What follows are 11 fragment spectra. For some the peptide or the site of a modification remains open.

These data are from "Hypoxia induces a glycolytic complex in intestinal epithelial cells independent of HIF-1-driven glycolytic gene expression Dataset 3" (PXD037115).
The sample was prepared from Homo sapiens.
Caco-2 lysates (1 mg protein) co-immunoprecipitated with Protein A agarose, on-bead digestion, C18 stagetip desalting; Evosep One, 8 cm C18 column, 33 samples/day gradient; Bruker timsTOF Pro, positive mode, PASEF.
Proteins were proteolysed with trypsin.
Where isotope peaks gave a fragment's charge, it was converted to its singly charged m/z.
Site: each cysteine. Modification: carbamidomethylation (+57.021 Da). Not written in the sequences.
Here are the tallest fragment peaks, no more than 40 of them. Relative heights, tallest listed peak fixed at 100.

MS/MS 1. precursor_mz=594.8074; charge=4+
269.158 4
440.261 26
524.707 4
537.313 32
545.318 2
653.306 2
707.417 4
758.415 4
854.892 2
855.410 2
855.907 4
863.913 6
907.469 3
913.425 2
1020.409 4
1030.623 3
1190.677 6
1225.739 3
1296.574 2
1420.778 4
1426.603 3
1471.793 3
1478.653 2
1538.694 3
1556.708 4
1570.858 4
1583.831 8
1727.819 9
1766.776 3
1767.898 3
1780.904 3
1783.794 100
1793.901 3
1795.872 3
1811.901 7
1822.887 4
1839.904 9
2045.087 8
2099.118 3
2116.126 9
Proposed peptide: EMAGDNKLLGQFTLIGIPPAPR + a calcium ion in place of two protons (+37.947 Da) (site open) [possible, 40%]
Ions assigned: 440.261 [y4]; 537.313 [y5]; 269.158 [y5²⁺]; 707.417 [y7]; 2045.087 [y19]; 2116.126 [y20]; 1556.708 [b14]; 863.913 [b16²⁺]; 1839.904 [b17]; 2099.118 [y20-NH3]; 1426.603 [b13-NH3]; 1538.694 [b14-H2O]; 854.892 [b16-H2O²⁺]; 855.410 [b16-NH3²⁺]; 1822.887 [b17-NH3]; 1811.901 [a17]; 855.907 [b16-NH3²⁺ iso1]

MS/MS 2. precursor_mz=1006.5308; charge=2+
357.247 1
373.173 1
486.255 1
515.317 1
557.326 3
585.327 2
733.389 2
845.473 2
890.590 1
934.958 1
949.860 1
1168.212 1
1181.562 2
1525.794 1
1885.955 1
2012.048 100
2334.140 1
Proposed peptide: KEDLVFIFWAPESAPLK, carrying a sodium ion in place of a proton (+21.982 Da) at an undetermined site [possible, 40%]
Ions assigned: 357.247 [y3]; 515.317 [y5]; 373.173 [b3]; 486.255 [b4]; 585.327 [b5]; 845.473 [b7]; 557.326 [a5]; 2012.048 [parent]

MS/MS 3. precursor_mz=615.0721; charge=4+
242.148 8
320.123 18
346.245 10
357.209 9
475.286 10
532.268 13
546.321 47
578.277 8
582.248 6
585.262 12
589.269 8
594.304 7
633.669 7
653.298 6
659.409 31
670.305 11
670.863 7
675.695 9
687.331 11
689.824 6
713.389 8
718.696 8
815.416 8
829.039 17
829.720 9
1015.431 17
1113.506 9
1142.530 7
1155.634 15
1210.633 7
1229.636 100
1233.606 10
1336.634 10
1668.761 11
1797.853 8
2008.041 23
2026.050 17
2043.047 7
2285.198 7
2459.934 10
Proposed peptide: N(-nh3)GFIQSLKDDPSQSANLLAEAKK [unlikely, 15%]; or NGFIQ(-nh3)SLKDDPSQSANLLAEAKK [unlikely, 10%]; or NGFIQSLKDDPSQSAN(-nh3)LLAEAKK [unlikely, 10%]; or NGFIQSLKDDPSQ(-nh3)SANLLAEAKK [unlikely, 5%]
Localization is not certain.
Ions assigned (first sequence): 346.245 [y3]; 475.286 [y4]; 546.321 [y5]; 659.409 [y6]; 2043.047 [y19]; 1155.634 [y11-NH3]; 2026.050 [y19-NH3]; 2285.198 [y21-H2O]; 1668.761 [b16-NH3]; 357.209 [internal-LKD]; 585.262 [internal-PSQSAN]

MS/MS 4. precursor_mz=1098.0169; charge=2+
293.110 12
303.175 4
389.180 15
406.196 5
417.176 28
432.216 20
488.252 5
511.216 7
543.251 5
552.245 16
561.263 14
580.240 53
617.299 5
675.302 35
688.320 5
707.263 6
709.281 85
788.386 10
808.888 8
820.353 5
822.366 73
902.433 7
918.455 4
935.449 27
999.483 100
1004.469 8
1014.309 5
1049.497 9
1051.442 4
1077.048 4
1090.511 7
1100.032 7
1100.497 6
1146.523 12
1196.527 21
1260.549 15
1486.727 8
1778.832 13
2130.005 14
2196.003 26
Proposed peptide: AAEKEAALVQQEEEKAEQR, carrying a calcium ion in place of two protons (+37.947 Da) at an undetermined site [possible, 40%]
Ions assigned: 303.175 [y2]; 432.216 [y3]; 1146.523 [y9]; 1486.727 [y12]; 709.281 [b7]; 822.366 [b8]; 1049.497 [b10]

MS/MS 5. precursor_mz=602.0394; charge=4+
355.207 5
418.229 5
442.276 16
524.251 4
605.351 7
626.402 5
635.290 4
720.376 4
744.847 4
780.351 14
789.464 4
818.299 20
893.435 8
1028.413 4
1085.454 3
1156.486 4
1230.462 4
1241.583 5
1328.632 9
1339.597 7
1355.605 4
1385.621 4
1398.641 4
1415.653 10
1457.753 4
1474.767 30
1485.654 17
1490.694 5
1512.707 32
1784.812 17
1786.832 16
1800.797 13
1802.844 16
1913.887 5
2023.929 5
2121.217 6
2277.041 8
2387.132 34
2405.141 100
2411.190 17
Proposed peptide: not identified

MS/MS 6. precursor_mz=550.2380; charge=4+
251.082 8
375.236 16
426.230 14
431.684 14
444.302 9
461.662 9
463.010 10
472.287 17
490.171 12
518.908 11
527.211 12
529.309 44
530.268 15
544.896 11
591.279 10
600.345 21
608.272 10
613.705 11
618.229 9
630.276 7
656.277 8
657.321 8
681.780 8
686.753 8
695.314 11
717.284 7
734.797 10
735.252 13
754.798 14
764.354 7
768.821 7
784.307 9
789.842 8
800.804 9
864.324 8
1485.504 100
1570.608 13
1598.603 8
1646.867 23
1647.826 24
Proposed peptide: EHINLGCDMDFDIAGPSIR plus a calcium ion in place of two protons (+37.947 Da), site not determined [possible, 40%]
Ions assigned: 375.236 [y3]; 472.287 [y4]; 529.309 [y5]; 600.345 [y6]; 630.276 [y11²⁺]; 1485.504 [b12]; 1598.603 [b13]; 527.211 [b9-NH3²⁺]

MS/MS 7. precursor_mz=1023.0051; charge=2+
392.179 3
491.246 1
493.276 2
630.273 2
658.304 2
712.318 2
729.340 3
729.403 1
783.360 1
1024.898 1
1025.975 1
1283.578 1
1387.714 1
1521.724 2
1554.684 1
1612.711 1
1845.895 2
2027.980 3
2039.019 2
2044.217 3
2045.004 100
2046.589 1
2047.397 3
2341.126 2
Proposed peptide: VTDVNEAPQFSQHVFQAK [possible, 60%]
Ions assigned: 493.276 [y4]; 729.403 [y6]; 1387.714 [y12]; 658.304 [b6]; 729.340 [b7]; 712.318 [b7-NH3]; 2045.004 [parent]

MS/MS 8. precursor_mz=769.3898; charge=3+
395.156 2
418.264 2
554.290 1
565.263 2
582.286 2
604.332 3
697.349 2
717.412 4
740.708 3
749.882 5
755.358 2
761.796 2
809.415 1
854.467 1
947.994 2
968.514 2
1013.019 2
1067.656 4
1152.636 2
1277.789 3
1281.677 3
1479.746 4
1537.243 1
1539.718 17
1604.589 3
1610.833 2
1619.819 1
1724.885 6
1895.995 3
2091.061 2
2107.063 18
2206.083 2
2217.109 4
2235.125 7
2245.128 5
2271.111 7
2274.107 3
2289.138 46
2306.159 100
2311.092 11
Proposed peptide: AQT(-h2o)EGINISEEALNHLGEIGTK [possible, 55%]; or AQTE(-h2o)GINISEEALNHLGEIGTK [unlikely, 30%]
Localization is not certain.
Ions assigned (first sequence): 418.264 [y4]; 604.332 [y6]; 717.412 [y7]; 854.467 [y8]; 968.514 [y9]; 1152.636 [y11]; 1281.677 [y12]; 1610.833 [y15]; 1724.885 [y16]; 947.994 [y18²⁺]; 2107.063 [y20]; 2235.125 [y21]; 582.286 [b6]; 809.415 [b8]; 697.349 [y13-NH3²⁺]; 1479.746 [y14-H2O]; 2217.109 [y21-H2O]; 395.156 [b4-NH3]; 565.263 [b6-NH3]; 554.290 [a6]; 2306.159 [parent]

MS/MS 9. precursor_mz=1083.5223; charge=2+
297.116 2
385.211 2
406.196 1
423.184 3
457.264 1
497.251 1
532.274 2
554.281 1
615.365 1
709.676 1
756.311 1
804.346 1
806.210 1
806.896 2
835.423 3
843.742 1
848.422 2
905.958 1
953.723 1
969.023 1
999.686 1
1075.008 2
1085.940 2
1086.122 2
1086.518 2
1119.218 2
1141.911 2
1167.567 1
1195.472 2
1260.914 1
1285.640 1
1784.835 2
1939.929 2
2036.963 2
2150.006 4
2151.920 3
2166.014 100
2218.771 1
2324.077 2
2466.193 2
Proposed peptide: EPVDEYCIQALPEFDGKR [possible, 60%]
Ions assigned: 848.422 [y7]; 1939.929 [y16]; 2036.963 [y17]; 423.184 [b4-H2O]; 1075.008 [parent-NH3²⁺]; 2166.014 [parent]

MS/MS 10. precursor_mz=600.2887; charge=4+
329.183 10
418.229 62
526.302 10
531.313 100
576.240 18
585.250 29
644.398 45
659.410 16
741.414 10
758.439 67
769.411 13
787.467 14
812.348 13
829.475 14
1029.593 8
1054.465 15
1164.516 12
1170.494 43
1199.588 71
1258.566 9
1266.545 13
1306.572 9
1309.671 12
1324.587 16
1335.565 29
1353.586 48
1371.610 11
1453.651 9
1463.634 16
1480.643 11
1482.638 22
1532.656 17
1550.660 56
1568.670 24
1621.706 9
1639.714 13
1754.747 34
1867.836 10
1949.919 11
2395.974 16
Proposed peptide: AKPKEADESLNFEEQILEAAK + a calcium ion in place of two protons (+37.947 Da) (site open) [possible, 40%]
Ions assigned: 418.229 [y4]; 531.313 [y5]; 644.398 [y6]; 1754.747 [b15]; 1867.836 [b16]; 329.183 [internal-KEA]

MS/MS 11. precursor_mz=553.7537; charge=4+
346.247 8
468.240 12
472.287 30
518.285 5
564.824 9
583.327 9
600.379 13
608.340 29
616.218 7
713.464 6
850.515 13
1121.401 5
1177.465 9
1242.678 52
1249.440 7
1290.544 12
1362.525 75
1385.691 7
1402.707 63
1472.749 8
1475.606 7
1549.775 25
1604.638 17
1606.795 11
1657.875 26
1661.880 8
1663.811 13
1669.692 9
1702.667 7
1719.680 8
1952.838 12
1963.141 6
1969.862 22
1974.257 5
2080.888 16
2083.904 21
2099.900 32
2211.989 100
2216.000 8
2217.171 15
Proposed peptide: no peptide assigned